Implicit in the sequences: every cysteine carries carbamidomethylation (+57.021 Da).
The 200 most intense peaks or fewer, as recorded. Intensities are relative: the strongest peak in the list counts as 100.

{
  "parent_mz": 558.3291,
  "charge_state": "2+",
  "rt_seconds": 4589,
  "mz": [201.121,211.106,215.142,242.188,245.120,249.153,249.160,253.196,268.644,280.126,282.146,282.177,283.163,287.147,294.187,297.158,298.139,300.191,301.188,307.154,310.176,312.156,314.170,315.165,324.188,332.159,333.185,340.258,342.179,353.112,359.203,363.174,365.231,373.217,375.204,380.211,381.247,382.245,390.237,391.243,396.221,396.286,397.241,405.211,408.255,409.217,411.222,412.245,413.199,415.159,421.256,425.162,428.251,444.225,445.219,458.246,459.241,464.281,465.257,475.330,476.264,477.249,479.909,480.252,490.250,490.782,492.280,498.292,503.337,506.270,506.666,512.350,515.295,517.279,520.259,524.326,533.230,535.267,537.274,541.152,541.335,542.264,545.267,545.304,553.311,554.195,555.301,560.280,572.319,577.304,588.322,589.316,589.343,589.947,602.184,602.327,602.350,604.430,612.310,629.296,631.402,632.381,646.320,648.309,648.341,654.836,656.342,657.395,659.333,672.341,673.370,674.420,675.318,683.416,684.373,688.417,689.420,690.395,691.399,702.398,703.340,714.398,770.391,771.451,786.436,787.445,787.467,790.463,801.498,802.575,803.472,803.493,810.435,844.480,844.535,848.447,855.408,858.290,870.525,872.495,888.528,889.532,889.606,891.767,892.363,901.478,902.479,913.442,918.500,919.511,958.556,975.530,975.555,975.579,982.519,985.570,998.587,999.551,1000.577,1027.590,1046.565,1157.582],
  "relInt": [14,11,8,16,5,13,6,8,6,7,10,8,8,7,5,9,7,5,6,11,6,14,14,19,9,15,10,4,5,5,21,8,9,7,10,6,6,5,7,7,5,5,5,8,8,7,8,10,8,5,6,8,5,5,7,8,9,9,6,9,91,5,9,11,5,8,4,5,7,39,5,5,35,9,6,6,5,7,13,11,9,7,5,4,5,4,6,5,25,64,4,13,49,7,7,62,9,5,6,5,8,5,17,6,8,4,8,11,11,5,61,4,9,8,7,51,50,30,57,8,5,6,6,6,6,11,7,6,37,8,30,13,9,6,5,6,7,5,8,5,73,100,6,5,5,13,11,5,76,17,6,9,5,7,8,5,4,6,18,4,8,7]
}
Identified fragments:
476.264	y4
589.343	y5 +L
688.417	y6 +V
801.498	y7 +L
888.528	y8 +S
315.165	b3 +VQS
428.251	b4 +L
459.241	y4-NH3
572.319	y5-NH3
870.525	y8-H2O
998.587	y9-H2O
999.551	y9-NH3
211.106	b2-NH3
297.158	b3-H2O
298.139	b3-NH3
411.222	b4-NH3
300.191	internal SLV
Assignment: VQSLVLPFGR (prob. 99%)
Bonds covered: 5 of 9; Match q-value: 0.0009; Taxon: Schizosaccharomyces pombe; Residues the ladder does not order: V1-Q2, P7-R10

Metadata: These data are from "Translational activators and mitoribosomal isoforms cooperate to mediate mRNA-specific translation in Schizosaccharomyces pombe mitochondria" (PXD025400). Organism(s): Schizosaccharomyces pombe 927. Recorded for this sample: material: mitochondria; extract: anti-cMyc immunoprecipitate. Protease used: trypsin. The instrument in this experiment was timsTOF Pro.